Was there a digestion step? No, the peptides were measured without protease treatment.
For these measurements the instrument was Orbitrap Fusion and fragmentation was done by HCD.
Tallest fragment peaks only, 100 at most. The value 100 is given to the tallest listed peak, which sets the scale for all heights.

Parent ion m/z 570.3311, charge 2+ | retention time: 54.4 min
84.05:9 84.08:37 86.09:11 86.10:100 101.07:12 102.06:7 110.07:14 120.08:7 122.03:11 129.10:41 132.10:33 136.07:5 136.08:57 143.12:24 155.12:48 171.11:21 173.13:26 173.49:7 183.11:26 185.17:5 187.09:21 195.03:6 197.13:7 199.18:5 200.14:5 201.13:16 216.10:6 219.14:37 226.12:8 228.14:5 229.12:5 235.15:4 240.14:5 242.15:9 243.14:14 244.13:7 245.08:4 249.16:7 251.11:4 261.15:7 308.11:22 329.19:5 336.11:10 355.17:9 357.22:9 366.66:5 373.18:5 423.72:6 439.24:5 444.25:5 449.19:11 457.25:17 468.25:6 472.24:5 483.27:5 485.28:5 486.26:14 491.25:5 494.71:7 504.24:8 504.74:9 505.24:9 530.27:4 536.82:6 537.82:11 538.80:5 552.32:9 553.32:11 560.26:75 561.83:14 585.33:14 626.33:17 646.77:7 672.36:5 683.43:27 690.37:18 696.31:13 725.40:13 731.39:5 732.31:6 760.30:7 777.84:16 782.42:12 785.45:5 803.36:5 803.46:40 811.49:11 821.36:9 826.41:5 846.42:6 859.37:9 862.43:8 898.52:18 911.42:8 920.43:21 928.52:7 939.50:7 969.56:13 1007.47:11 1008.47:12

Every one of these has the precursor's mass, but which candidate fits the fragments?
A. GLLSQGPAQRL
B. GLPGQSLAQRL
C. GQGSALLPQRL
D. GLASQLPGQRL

D; GLASQLPGQRL. Ion matches (b and y): 4 for A, 4 for B, 1 for C and 9 for D.

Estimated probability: 0.99
Ion assignments: 84.05 immonium Q-17; 86.10 immonium L/I; 101.07 immonium Q; 132.10 y1; 143.12 a2; 171.11 b2; 242.15 b3; 329.19 b4; 485.28 y9^2; 552.32 b6-18; 553.32 y5-17; 561.83 p-17^2; 683.43 y6; 811.49 y7; 898.52 y8; 969.56 y9